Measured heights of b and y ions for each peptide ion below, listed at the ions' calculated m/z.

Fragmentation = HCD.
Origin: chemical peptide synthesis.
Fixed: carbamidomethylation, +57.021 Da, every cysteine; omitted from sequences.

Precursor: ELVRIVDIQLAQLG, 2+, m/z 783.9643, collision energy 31
1066.625; 100 <b9>
533.816; 66 <b9^2>
1250.747; 55 <b11>
825.483; 47 <b7>
938.567; 43 <b8>
590.358; 39 <b10^2>
1179.710; 29 <b10>
710.456; 24 <b6>
1378.805; 21 <b12>
746.448; 18 <b13^2>
189.123; 15 <y2>
469.787; 15 <b8^2>
317.182; 13 <y3>
625.877; 12 <b11^2>
413.245; 5 <b7^2>
498.303; 5 <b4>
611.388; 5 <b5>
243.134; 4 <b2>
388.219; 4 <y4>
629.362; 3 <y6>
689.906; 3 <b12^2>
501.303; 1 <y5>

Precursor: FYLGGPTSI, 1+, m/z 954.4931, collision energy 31
417.234; 100 <y4>
311.139; 42 <b2>
474.256; 36 <y5>
644.361; 26 <y7>
531.277; 21 <y6>
219.134; 18 <y2>
320.182; 10 <y3>
538.266; 8 <b5>
424.223; 6 <b3>
481.245; 5 <b4>
736.366; 5 <b7>
635.319; 3 <b6>
823.398; 3 <b8>
132.102; 2 <y1>
807.425; 2 <y8>

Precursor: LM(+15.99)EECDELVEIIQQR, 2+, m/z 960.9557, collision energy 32
885.515; 100 <y7>
786.447; 91 <y6>
544.320; 63 <y4>
1402.699; 62 <y11>
998.599; 57 <y8>
431.236; 54 <y3>
1660.785; 51 <y13>
261.127; 49 <b2>
657.404; 46 <y5>
1531.742; 41 <y12>
175.119; 40 <y1>
1242.669; 40 <y10>
1127.642; 36 <y9>
390.169; 29 <b3>
303.178; 23 <y2>
519.212; 20 <b4>
923.312; 14 <b7>

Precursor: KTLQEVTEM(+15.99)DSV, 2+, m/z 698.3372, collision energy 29
699.404; 100 <b6>
929.494; 60 <b8>
205.118; 50 <y2>
800.451; 37 <b7>
600.335; 33 <b5>
1191.556; 30 <b10>
639.798; 28 <b11^2>
1076.529; 27 <b9>
467.181; 24 <y4>
697.271; 18 <y6>
471.293; 17 <b4>
118.086; 14 <y1>
320.145; 12 <y3>
538.768; 12 <b9^2>
343.234; 10 <b3>
230.150; 7 <b2>
596.282; 7 <b10^2>
465.251; 6 <b8^2>
1278.588; 6 <b11>
796.339; 4 <y7>
925.382; 4 <y8>

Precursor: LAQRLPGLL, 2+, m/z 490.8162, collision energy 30
132.102; 100 <y1>
736.446; 92 <b7>
849.531; 74 <b8>
796.504; 68 <y7>
867.541; 38 <y8>
582.372; 35 <b5>
185.128; 32 <b2>
399.260; 31 <y4>
469.288; 30 <b4>
245.186; 17 <y2>
668.445; 17 <y6>
425.269; 13 <b8^2>
434.274; 6 <y8^2>
340.216; 4 <b6^2>

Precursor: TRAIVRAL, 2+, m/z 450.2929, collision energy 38
642.430; 100 <y6>
442.277; 45 <b4>
458.309; 35 <y4>
541.346; 29 <b5>
349.227; 28 <b6^2>
571.393; 28 <y5>
132.102; 21 <y1>
203.139; 12 <y2>
258.156; 12 <b2>
399.769; 12 <y7^2>
359.240; 8 <y3>
329.193; 7 <b3>
384.746; 6 <b7^2>
271.176; 1 <b5^2>

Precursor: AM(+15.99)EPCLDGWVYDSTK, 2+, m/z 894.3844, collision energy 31
1440.646; 100 <y12>
219.080; 86 <b2>
720.827; 63 <y12^2>
955.452; 58 <y8>
613.283; 53 <y5>
1070.479; 52 <y9>
348.122; 42 <b3>
712.351; 40 <y6>
335.193; 28 <y3>
1183.563; 27 <y10>
450.219; 25 <y4>
1343.594; 19 <y11>
147.113; 13 <y1>
1569.689; 12 <y13>
898.430; 11 <y7>
248.160; 9 <y2>
605.206; 7 <b5>
718.290; 5 <b6>
1175.486; 4 <b10>